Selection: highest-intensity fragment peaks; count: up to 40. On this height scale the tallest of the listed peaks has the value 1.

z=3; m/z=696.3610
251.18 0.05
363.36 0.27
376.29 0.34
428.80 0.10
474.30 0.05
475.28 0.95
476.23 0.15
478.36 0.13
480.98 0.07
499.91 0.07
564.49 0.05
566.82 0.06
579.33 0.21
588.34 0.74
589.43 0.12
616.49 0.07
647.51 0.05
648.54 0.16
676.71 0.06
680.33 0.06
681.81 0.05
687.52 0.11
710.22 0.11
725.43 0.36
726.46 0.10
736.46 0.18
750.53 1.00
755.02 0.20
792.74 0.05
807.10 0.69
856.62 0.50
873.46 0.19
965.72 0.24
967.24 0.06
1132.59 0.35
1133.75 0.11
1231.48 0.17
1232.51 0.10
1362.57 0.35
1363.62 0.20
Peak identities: 376.29: y1 +K[TMT6plex], 475.28: y2 +V, 588.34: y3 +L, 725.43: y4 +H, 363.36: y4^2, 428.80: y5^2 +M, 478.36: y6^2 +V, 564.49: y8^2 +GD, 710.22: b4, 873.46: b5 +Y, 480.98: b6^2 +S, 1132.59: b8 +GD, 566.82: b8^2, 1231.48: b9 +V, 616.49: b9^2, 1362.57: b10 +M, 681.81: b10^2, 750.53: b11^2 +H, 807.10: b12^2 +L, 680.33: y10-18^2, 856.62: y5 or b13^2, 476.23: y2 13C, 589.43: y3 13C, 726.46: y4 13C, 1133.75: b8 13C, 1232.51: b9 13C, 1363.62: b10 13C
Likeliest peptide: [TMT6plex]-AFDM[Oxidation]YSGDVMHLVK[TMT6plex] [99%]
Elemental formula: C88[13C]8H149N19[15N]2O26S2
Theoretical neutral mass: 2086.0633 Da
Error: -1.0 ppm
Share of listed intensity explained: 83%
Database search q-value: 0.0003
From protein: Protein FAM3D (FAM3D, Q96BQ1)
Position in protein: 118-131
Organism: Homo sapiens

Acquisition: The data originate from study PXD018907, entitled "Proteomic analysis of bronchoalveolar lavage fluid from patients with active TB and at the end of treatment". The sample analysed here came from Homo sapiens. Sample details: material: bronchoalveolar lavage fluid supernatant; mixed groups: active TB pretreatment and end of treatment in one TMT set; extract: albumin and IgG depleted, C18 StageTip fractionated peptides; fraction: fraction 7. Proteolysis: trypsin. Acquisition: CID on Orbitrap Fusion Lumos. MS2 resolution: low (0.5 m/z tolerance).